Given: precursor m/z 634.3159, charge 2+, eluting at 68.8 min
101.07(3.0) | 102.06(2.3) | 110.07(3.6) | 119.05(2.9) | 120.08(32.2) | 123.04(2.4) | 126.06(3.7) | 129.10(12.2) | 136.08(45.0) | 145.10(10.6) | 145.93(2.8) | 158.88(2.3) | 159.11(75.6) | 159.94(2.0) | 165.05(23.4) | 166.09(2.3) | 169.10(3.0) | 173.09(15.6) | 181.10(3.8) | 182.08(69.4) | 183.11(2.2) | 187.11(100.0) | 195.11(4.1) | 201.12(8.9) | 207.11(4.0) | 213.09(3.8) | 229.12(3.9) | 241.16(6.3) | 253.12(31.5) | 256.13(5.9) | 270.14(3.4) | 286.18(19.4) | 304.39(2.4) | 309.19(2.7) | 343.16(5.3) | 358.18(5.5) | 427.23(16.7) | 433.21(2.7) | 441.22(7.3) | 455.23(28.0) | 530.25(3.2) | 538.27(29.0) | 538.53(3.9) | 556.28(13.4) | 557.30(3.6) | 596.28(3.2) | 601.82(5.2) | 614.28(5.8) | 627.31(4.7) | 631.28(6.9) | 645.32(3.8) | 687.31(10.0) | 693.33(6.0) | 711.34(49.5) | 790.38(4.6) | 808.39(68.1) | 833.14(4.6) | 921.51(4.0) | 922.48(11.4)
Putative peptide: SVVSSPPPYTAY
How sure: very strong, 99%
Formula: C59H86N12O19 | Calculated monoisotopic mass: 1266.6132 Da | Error: +3.2 ppm | Share of listed intensity explained: 68% | Bond coverage: 7 of 11 | Organism: Homo sapiens | Neutral mass: 1266.617 Da | Stretches of unproven order: S1-V2, P8-T10
Ions assigned: 136.08 [Imm-Y], 145.10 [internal TA-CO], 159.11 [a2], 169.10 [b2-H2O], 173.09 [internal TA], 182.08 [y1], 187.11 [b2], 195.11 [internal PP], 253.12 [y2], 286.18 [b3], 358.18 [internal PPY], 433.21 [internal PYTA], 455.23 [internal PPPY], 556.28 [internal PPPYT], 557.30 [b6], 614.28 [y5], 693.33 [y6-H2O], 711.34 [y6], 790.38 [y7-H2O], 808.39 [y7]

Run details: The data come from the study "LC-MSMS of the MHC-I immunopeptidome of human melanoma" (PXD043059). Material from Homo sapiens was analysed. The study maps the MHC class I immunopeptidome of human melanoma to identify tumor antigens for immunotherapy. HLA class I-bound peptides were immunopurified and sequenced by LC-MS/MS, and the peptides were identified against sample-specific databases built from RNA-sequencing. The deposited runs come from several melanoma samples (cell lines or tumor tissues), each injected once or twice, with no treatment groups. Sample details: extract: MHC class I immunoprecipitated peptides. Protease digestion: not performed. The mass spectrometer was orbitrap.